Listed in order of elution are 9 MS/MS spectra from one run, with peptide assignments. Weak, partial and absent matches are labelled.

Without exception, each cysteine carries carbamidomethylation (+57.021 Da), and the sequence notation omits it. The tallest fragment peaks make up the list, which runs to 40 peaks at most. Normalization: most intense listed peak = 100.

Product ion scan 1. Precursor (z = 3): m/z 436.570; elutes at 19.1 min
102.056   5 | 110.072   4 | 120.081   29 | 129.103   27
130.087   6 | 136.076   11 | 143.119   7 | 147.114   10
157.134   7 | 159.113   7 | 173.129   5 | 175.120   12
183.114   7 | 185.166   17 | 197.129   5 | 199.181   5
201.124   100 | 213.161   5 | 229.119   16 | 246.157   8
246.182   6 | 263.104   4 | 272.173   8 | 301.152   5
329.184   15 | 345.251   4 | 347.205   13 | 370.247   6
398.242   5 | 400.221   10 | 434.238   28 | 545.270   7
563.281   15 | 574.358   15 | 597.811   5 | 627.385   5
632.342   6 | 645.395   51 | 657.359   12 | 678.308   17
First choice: IKQLFDESTAR
How sure: very high, 99%
Peak annotations: 120.081 (imm(F)); 434.238 (y4); 678.308 (y6); 563.281 (y5); 347.205 (y3); 175.120 (y1); 246.157 (y2); 545.270 (y5-18); 370.247 (b3); 102.056 (imm(E)); 597.811 (y10^2)

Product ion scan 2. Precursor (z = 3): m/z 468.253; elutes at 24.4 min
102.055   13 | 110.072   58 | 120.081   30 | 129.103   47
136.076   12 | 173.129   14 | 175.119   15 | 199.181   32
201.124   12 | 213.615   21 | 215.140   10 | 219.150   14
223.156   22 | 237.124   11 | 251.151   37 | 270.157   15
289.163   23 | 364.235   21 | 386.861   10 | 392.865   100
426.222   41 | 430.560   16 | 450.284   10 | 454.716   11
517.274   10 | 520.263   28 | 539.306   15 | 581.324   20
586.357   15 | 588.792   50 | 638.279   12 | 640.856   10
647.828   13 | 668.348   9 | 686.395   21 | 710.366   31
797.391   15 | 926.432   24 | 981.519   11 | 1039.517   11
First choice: LLHLEEELHNR
How sure: very high, 99%
Peak annotations: 392.865 (y9^3); 110.072 (imm(H)); 588.792 (y9^2); 426.222 (y3); 251.151 (internal-LH); 199.181 (a2); 520.263 (y8^2); 926.432 (y7); 289.163 (y2); 223.156 (internal-LH-28); 364.235 (b3); 213.615 (y3^2); 430.560 (y10^3); 539.306 (y4); 797.391 (y6); 175.119 (y1); 270.157 (y4^2); 102.055 (imm(E)); 454.716 (y7-18^2); 1039.517 (y8); 668.348 (y5)

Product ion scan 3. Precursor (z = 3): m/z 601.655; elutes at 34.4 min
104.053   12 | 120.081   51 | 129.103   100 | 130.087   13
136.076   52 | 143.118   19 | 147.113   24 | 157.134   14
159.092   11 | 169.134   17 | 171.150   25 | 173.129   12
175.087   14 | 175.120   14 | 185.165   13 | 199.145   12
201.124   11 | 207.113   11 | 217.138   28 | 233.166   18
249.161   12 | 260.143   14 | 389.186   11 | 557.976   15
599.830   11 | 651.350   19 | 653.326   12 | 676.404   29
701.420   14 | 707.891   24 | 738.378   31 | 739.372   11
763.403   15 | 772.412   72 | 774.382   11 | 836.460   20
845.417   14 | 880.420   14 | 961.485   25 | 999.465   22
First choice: MKELSELEAQRPMIK
How sure: high, 90%
Peak annotations: 129.103 (y1-18); 772.412 (y13^2); 147.113 (y1); 707.891 (y12^2); 836.460 (y14^2); 651.350 (y11^2); 557.976 (y14^3); 763.403 (y13-18^2); 260.143 (b2); 130.087 (y1-17); 104.053 (imm(M)); 389.186 (b3)

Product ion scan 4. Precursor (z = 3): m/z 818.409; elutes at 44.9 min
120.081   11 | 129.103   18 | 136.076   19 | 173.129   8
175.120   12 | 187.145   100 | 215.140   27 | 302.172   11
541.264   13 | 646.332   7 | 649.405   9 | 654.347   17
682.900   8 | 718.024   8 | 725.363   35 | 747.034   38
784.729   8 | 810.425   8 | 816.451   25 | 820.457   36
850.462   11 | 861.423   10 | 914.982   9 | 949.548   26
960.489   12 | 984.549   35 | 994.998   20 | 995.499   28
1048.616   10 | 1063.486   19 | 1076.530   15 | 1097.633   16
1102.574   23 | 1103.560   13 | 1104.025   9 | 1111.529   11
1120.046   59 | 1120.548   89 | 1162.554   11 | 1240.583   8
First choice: TISYCESHDQALVGDKTIIFR
How sure: high, 90%
Peak annotations: 187.145 (a2); 1120.548 (y19^2 13C); 1120.046 (y19^2); 747.034 (y19^3); 995.499 (y17^2 13C); 215.140 (b2); 949.548 (y8); 994.998 (y17^2); 136.076 (imm(Y)); 1076.530 (y18^2); 175.120 (y1); 302.172 (b3); 1111.529 (y19-17^2); 850.462 (y15^2); 120.081 (imm(F)); 1048.616 (y9); 914.982 (y16^2); 649.405 (y5); 718.024 (y18^3); 784.729 (y20^3)

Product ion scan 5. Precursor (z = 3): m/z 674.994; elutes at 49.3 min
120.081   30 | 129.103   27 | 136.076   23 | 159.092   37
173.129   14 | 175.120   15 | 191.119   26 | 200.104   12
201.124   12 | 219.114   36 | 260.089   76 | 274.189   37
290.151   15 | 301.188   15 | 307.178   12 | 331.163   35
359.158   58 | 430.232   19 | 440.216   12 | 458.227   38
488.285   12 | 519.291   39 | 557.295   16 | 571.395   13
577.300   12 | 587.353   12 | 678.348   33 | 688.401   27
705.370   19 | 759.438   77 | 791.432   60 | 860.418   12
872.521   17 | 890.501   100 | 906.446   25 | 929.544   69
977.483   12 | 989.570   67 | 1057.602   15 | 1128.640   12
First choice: ENKPEYVWANSWGVSTR
How sure: high, 90%
Peak annotations: 519.291 (y5); 159.092 (imm(W)); 906.446 (y8); 136.076 (imm(Y)); 705.370 (y6); 175.120 (y1); 977.483 (y9); 860.418 (b7)
Further peaks fit a co-eluting peptide: FAAQGIATVVDVR/2 at m/z 673.87, with 219.114 (b2); 274.189 (y2); 290.151 (b3); 488.285 (y4); 587.353 (y5); 688.401 (y6); 759.438 (y7); 872.521 (y8); 929.544 (y9); 1057.602 (y10); 1128.640 (y11)

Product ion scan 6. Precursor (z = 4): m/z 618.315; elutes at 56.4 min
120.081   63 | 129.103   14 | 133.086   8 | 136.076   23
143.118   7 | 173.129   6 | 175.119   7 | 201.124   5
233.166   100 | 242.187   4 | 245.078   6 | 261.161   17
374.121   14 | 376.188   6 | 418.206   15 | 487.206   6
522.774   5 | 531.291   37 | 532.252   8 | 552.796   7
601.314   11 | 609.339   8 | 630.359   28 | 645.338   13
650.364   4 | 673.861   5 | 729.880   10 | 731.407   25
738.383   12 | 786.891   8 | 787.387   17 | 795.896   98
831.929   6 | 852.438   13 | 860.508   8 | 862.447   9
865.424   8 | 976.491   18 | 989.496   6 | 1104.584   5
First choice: RPYDIYGFSGIPHHMLIGPDGK
How sure: high, 90%
Peak annotations: 120.081 (imm(F)); 136.076 (imm(Y)); 129.103 (y1-18); 645.338 (b5); 601.314 (y11^2); 729.880 (y14^2); 865.424 (b7); 532.252 (b4); 831.929 (y16^2)

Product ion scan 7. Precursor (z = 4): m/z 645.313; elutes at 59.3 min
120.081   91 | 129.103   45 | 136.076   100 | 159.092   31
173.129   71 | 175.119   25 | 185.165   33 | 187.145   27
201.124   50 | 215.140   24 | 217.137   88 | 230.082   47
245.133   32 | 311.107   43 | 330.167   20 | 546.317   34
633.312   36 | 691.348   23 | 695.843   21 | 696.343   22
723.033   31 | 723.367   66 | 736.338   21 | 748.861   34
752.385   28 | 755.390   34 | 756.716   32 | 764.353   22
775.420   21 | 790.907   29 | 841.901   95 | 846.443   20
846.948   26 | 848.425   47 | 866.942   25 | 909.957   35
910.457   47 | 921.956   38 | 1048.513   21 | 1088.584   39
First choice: YM[Oxidation]TPGGIFDAYDEKEVTVWGRK
How sure: high, 90%
Peak annotations: 136.076 (imm(Y)); 120.081 (imm(F)); 723.367 (y19^3 13C); 848.425 (y14^2); 129.103 (y1-18); 311.107 (b2); 921.956 (y15^2); 755.390 (y12^2); 546.317 (y4); 756.716 (y20^3); 723.033 (y19^3); 159.092 (imm(W)); 790.907 (y13^2); 736.338 (b7); 330.167 (internal-EVT)

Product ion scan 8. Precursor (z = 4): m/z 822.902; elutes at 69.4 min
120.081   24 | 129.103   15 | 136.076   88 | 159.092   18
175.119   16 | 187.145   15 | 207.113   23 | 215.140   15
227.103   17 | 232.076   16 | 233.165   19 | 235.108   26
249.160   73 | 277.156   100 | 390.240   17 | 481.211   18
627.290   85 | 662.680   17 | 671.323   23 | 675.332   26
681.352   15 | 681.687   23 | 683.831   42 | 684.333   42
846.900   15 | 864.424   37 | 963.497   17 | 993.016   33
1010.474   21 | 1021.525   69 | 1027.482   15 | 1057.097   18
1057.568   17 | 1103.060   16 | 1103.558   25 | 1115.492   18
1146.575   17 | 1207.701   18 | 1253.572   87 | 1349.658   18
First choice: YAYTIEAANSYGPNNEWHPTGAVFHLIRP
How sure: low, 60%
Alternative assignments: something unlisted (low, 40%)
Peak annotations: 136.076 (imm(Y)); 1021.525 (y18^2); 993.016 (y17^2); 235.108 (b2); 1103.558 (y19^2 13C); 120.081 (imm(F)); 207.113 (a2); 681.687 (y18^3 13C); 1207.701 (y11); 481.211 (b4-18); 159.092 (imm(W)); 1146.575 (y20^2); 1103.060 (y19^2); 681.352 (y18^3)

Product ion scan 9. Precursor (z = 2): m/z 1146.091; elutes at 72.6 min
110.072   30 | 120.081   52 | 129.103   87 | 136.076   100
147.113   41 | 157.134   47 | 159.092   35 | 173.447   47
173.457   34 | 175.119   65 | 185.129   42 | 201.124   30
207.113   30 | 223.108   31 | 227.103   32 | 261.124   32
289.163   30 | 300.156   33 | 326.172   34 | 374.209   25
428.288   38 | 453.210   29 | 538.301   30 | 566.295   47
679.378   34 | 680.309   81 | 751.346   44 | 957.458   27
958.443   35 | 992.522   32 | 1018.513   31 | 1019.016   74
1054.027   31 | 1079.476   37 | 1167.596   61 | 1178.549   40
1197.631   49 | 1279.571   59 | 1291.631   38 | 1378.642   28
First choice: AIAPTFGGINLEDIKAPECFK
How sure: high, 90%
Peak annotations: 129.103 (y1-18); 680.309 (y5); 1019.016 (y18^2 13C); 120.081 (imm(F)); 157.134 (a2); 751.346 (y6); 185.129 (b2); 147.113 (y1); 992.522 (y8); 1018.513 (y18^2); 1054.027 (y19^2)

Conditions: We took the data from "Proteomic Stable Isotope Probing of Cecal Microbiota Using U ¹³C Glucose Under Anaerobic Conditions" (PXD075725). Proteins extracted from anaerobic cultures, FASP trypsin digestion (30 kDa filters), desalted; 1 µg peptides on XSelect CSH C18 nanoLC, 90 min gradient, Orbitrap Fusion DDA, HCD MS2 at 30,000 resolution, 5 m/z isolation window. Sample details: organism: mouse cecal microbiota; treatment: 100% U-13C glucose labelling; medium: deoxygenated M9 medium with 0.3 g/L sodium thioglycolate; setting: anaerobic incubation. Protein cleavage by trypsin. The spectra come from Orbitrap Fusion Lumos, and fragmentation was by HCD.